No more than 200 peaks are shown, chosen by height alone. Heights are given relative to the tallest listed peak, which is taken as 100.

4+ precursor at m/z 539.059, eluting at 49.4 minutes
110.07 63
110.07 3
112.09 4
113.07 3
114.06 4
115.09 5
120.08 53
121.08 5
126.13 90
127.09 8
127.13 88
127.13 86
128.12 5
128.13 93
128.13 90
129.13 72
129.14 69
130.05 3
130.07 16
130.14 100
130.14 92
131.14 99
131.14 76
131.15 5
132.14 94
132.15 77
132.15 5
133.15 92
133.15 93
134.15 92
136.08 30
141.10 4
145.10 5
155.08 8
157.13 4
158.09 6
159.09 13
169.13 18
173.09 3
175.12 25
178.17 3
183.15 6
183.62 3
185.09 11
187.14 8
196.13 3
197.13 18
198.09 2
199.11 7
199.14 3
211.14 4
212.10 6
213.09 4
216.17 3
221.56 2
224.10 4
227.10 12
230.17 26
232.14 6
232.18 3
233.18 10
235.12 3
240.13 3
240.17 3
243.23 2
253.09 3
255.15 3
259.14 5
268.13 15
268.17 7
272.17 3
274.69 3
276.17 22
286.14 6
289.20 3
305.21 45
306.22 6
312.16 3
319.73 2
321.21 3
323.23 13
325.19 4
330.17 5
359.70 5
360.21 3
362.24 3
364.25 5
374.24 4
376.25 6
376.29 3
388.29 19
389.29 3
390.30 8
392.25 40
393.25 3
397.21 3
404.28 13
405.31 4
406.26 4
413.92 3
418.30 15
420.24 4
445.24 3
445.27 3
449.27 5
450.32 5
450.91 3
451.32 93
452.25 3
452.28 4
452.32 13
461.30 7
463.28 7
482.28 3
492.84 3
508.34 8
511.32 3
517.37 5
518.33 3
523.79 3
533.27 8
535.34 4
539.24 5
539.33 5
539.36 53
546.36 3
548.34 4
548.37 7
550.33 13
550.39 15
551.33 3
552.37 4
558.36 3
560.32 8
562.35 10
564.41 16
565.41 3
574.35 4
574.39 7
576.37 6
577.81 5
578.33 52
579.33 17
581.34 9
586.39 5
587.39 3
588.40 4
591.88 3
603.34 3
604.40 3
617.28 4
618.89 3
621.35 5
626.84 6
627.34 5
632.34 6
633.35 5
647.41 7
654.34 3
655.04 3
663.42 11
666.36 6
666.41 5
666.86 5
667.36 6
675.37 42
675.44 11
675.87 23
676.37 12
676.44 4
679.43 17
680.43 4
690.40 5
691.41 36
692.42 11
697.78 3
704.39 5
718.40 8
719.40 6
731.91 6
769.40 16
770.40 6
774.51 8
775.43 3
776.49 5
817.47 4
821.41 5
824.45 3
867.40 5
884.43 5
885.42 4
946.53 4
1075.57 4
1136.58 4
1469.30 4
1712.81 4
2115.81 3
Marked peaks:
  130.14 tag reporter
  131.14 tag reporter
  132.14 tag reporter
  133.15 tag reporter
  128.13 tag reporter
  130.14 tag reporter
  133.15 tag reporter
  134.15 tag reporter
  126.13 tag reporter
  128.13 tag reporter
  127.13 tag reporter
  127.13 tag reporter
  132.15 tag reporter
  131.14 tag reporter
  129.13 tag reporter
  129.14 tag reporter
  110.07 imm H
  578.33 b2
  305.21 tag ion
  675.37 y11 2+
  392.25 b1
  691.41 b3
  175.12 y1
  675.87 y11 2+ isotope
  276.17 y2
  579.33 b2 isotope
  769.40 y6
  159.09 imm W
  550.33 a2
  676.37 y11 2+ 2nd isotope
  692.42 b3 isotope
  663.42 a3
  581.34 internal PVIRD
  718.40 internal PVIRDH
  560.32 b2-H2O
  533.27 y4
  719.40 internal PVIRDH isotope
  626.84 y10 2+
  770.40 y6 isotope
  666.36 y11-H2O 2+
  731.91 y12 2+
  158.09 y1-NH3
  306.22 tag ion isotope
  632.34 y5
  132.15 tag reporter
  364.25 a1
  867.40 y7-NH3
  131.15 tag reporter
  884.43 y7
  627.34 y10 2+ isotope
  259.14 y2-NH3
  128.12 tag reporter
  1136.58 y9-NH3
  112.09 imm R-NH3
  885.42 y7 isotope
  551.33 a2 isotope
  393.25 b1 isotope
Peptide: (tmtpro)-SWLLPVIRDHVQETR - 99%
PTMs: a TMTpro tag on the N-terminus; Calculated mass: 2152.2078 Da; Intensity explained: 67%; Bonds covered: 11 of 14; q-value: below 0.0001; Protein match: RRP12-like protein (RRP12, Q5JTH9); Protein positions: 567-581; Protein's organism: Homo sapiens; Order not shown by the fragments: V6-R8, Q12-E13

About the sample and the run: The biological source of the sample is Homo sapiens. Sample conditions: strain: LNCaP; material: nuclear lysate. The protease here was trypsin. Fragmentation was carried out by HCD, with Orbitrap Exploris 480 as the instrument.